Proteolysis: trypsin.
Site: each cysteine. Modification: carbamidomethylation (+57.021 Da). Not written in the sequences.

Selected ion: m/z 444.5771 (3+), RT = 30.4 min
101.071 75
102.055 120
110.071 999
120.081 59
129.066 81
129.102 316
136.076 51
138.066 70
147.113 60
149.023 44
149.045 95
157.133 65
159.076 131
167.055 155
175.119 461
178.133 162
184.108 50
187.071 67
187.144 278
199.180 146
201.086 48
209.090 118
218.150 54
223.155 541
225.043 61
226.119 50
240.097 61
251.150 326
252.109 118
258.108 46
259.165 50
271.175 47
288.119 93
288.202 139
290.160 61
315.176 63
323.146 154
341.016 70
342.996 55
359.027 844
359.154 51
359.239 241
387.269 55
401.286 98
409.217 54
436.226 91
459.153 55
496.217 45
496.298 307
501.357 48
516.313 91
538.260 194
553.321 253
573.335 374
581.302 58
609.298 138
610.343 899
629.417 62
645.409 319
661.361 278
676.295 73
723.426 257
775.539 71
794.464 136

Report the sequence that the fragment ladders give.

The 3+ precursor ion, m/z 444.5771, has neutral mass 1330.709 Da.

y-ion ladder, read starting at the C-terminus, from H2O plus a proton (19.018):
y1 175.119: +156.101 = R
y2 288.202: +113.083 = L/I
y3 359.239: +71.037 = A
y4 496.298: +137.059 = H
y5 553.321: +57.023 = G
y6 610.343: +57.022 = G
y7 723.426: +113.083 = L/I
y8 794.464: +71.038 = A
Step from the final y ion to the whole peptide (MH+): 537.25 = an unassigned stretch

b series | from N-terminus | start H+ (1.007):
b2 251.150: +250.143 = a mass that would fit H + L/I
b4 409.217: +158.067 = a mass that would fit A + S, or G + T
b5 538.260: +129.043 = E
b6 609.298: +71.038 = A

Result: [gap 250.143][gap 158.067]EALGGHALR, incomplete where a mass is shown. I and L are not distinguished.

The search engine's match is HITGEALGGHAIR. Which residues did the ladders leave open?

The gap of 250.143 is HI, calculated 250.143.
The gap of 158.067 is TG, calculated 158.069.
Peptide mass: 1330.711 Da (calculated).

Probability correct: 0.99
Peak annotations: 175.119 [y1 +R] | 288.202 [y2 +I] | 359.239 [y3 +A] | 496.298 [y4 +H] | 553.321 [y5 +G] | 610.343 [y6 +G] | 723.426 [y7 +L] | 794.464 [y8 +A] | 251.150 [b2 +HI] | 409.217 [b4 +TG] | 538.260 [b5 +E] | 609.298 [b6 +A] | 271.175 [y2-NH3] | 223.155 [a2] | 581.302 [a6] | 159.076 [int. TG] | 187.071 [int. GE] | 201.086 [int. EA] | 240.097 [int. GEA-H2O] | 252.109 [int. GGH] | 258.108 [int. GEA] | 288.119 [int. TGE] | 323.146 [int. GGHA] | 359.154 [int. TGEA] | 102.055 [E immonium] | 110.071 [H immonium]